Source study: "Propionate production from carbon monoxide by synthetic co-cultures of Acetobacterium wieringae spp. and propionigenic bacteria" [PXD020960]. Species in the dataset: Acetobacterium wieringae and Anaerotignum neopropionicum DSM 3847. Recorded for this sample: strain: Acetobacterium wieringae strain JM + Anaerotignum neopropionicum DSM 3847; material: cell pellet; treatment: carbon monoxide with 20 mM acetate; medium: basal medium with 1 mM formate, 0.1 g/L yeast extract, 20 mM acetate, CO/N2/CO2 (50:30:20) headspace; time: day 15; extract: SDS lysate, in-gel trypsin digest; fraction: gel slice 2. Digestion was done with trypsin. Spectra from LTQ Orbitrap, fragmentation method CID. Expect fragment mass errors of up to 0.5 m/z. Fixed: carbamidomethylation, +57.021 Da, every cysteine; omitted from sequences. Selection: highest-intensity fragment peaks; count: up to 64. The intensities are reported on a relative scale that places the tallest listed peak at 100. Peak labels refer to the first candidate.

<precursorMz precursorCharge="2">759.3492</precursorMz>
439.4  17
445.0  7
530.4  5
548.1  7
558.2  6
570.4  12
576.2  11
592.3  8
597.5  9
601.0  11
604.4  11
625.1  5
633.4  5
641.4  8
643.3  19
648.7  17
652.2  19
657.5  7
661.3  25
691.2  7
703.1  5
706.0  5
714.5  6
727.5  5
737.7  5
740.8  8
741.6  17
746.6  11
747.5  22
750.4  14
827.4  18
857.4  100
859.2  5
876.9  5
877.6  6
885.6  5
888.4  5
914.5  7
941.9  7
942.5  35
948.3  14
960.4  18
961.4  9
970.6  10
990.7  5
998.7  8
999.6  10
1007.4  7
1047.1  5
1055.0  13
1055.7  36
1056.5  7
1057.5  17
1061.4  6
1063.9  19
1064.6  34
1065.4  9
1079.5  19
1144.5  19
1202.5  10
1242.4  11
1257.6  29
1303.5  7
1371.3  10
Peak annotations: 439.4 y3, 570.4 y4, 641.4 y5, 827.4 y7, 942.5 y8, 1055.7 y9, 1202.5 y10, 1303.5 y11, 576.2 b5, 691.2 b6, 877.6 b8, 948.3 b9, 1079.5 b10, 1242.4 b11, 558.2 b5-18, 1061.4 b10-18, 750.4 precursor-18(2+), 1056.5 y9+i
Call: DVTFLDGEAMYEK
Probability: 99%
Formula: C67H100N14O24S; Share of listed intensity explained: 29%; Source protein: Trifunctional nucleotide phosphoesterase protein YfkN (yfkN, A0A136WB94); Taxon: Anaerotignum neopropionicum; Measured neutral mass: 1516.684 Da